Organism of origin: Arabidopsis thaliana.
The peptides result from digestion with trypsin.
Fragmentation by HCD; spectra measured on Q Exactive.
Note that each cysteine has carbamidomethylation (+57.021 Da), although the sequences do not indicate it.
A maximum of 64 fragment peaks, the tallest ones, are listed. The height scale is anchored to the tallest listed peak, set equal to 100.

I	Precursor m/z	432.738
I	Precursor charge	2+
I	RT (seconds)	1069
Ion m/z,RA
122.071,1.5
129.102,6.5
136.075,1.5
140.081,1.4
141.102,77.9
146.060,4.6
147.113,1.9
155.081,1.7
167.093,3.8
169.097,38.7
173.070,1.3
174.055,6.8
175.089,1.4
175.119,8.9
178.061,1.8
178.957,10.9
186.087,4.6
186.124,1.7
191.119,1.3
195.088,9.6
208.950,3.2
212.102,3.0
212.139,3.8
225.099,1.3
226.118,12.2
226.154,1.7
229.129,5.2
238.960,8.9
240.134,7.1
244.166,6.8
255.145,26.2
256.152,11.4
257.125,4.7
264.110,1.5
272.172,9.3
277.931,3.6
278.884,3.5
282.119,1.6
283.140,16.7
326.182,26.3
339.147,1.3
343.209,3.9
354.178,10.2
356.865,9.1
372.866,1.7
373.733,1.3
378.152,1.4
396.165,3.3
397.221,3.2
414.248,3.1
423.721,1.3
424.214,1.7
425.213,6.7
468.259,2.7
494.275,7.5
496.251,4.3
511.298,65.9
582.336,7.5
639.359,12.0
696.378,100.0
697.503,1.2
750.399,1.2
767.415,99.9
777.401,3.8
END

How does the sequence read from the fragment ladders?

Precursor: m/z 432.738; charge: 2+; neutral mass: 863.461 Da.

With water plus a proton (19.018) as the starting point, the y ladder from the C-terminus reads:
y1 175.119: +156.101 = R
y2 272.172: +97.053 = P
y3 343.209: +71.037 = A
y4 414.248: +71.039 = A
y5 511.298: +97.050 = P
y6 582.336: +71.038 = A
y7 639.359: +57.023 = G
y8 696.378: +57.019 = G
y9 767.415: +71.037 = A
Step from the final y ion to the whole peptide (MH+): 97.05 = P

b ladder, read from the N-terminal end, beginning with a proton (1.007):
b2 169.097: +168.090 = possibly A + P
b3 226.118: +57.021 = G
b4 283.140: +57.022 = G
b5 354.178: +71.038 = A

The spectrum matches PAGGAPAAPR, whose calculated mass is 863.461 Da.

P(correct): 99%
Annotated peaks: 175.119 [y1+] | 272.172 [y2+] | 343.209 [y3+] | 414.248 [y4+] | 511.298 [y5+] | 256.152 [y5++] | 582.336 [y6+] | 639.359 [y7+] | 696.378 [y8+] | 767.415 [y9+] | 169.097 [b2+] | 226.118 [b3+] | 283.140 [b4+] | 354.178 [b5+] | 255.145 [y2-NH3+] | 326.182 [y3-NH3+] | 397.221 [y4-NH3+] | 494.275 [y5-NH3+] | 141.102 [a2+] | 186.087 [int. AGG] | 240.134 [int. APA] | 257.125 [int. AGGA]